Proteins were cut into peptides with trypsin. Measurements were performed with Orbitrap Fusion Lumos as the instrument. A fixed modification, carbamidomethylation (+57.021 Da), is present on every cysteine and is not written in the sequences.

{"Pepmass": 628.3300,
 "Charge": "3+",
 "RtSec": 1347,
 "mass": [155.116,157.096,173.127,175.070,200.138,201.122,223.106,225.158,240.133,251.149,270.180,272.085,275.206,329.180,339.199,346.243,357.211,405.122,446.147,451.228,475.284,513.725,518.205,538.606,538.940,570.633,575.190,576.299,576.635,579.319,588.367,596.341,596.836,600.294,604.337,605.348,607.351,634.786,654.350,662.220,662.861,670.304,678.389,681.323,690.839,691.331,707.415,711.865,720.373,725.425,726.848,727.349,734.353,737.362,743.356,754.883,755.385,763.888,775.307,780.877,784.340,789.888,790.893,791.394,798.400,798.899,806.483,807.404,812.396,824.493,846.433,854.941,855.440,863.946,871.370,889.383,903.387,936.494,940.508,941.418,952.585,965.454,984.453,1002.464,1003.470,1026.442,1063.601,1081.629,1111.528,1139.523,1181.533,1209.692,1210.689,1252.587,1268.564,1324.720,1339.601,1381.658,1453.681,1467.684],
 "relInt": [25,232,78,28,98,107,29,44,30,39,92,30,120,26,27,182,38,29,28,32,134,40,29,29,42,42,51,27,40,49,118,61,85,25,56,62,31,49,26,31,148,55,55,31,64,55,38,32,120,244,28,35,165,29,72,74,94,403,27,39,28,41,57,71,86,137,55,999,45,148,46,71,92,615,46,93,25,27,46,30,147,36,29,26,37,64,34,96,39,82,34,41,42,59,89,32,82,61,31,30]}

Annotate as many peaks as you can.
y2 +KK (275.206); y3 +A (346.243); y4 +E (475.284); y5 +L (588.367); y6 +H (725.425); y7 +V (824.493); y8 +K (952.585); y9 +E (1081.629); y10 +Q (1209.692); y10++ (605.348); y11 +D (1324.720); y11++ (662.861); y12++ +D (720.373); y13++ +S (763.888); y14++ +S (807.404); y14+++ (538.606); y15++ +L (863.946); y15+++ (576.299); b2 +GV (157.096); b3 +L (270.180); b4 +S (357.211); y6-H2O (707.415); y7-H2O (806.483); y10-H2O++ (596.341); y10-NH3++ (596.836); y11-NH3++ (654.350); y12-NH3++ (711.865); y13-H2O++ (754.883); y14-H2O++ (798.400); y14-NH3++ (798.899); y15-H2O++ (854.941); y15-NH3++ (855.440); b4-H2O (339.199); b8-H2O (784.340); internal LS-CO (173.127); internal SS (175.070); internal AK (200.138); internal LS (201.122); internal HL (251.149); internal EAK (329.180); internal SSDD (405.122); internal SDDQ (446.147); internal HLEA (451.228); y14+++ iso1 (538.940); y15+++ iso1 (576.635); y13-H2O++ iso1 (755.385); y10 iso1 (1210.689)

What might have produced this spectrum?
1) GVLSSDDQEKVHLEAKK, confident, 99%